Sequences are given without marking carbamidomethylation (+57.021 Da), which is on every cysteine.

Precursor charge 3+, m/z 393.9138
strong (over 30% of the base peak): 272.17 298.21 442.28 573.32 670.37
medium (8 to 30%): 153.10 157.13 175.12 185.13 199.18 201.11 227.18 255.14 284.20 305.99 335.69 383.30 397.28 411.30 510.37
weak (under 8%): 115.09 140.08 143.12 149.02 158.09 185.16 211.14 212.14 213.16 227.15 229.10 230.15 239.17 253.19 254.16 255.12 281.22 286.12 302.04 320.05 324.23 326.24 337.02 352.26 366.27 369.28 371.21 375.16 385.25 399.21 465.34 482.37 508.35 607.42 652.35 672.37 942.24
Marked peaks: 175.12 = y1 +R, 272.17 = y2 +P, 385.25 = y3 +I, 442.28 = y4 +G, 573.32 = y5 +M, 670.37 = y6 +P, 335.69 = y6^2, 227.18 = b2 +LL, 298.21 = b3 +A, 411.30 = b4 +L, 510.37 = b5 +V, 607.42 = b6 +P, 158.09 = y1-17, 254.16 = y2-18, 255.14 = y2-17, 199.18 = a2, 383.30 = a4, 482.37 = a5, 157.13 = int. LA-28, 185.13 = int. LA, 185.16 = int. LV-28, 201.11 = int. PM-28, 211.14 = int. IP, 213.16 = int. LV, 229.10 = int. PM, 284.20 = int. ALV, 286.12 = int. PMG, 397.28 = int. LALV, 399.21 = int. PMGI
Best hit: LLALVPMGIPR, 0.99
Calculated mass: 1178.7209 Da
Precursor error: -1.2 ppm
From protein: Cytochrome P450 2S1 (CYP2S1, Q96SQ9)
Stretches of unproven order: none

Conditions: Sample species: Homo sapiens. Proteolysis was carried out with trypsin. Peptide fragmentation: HCD.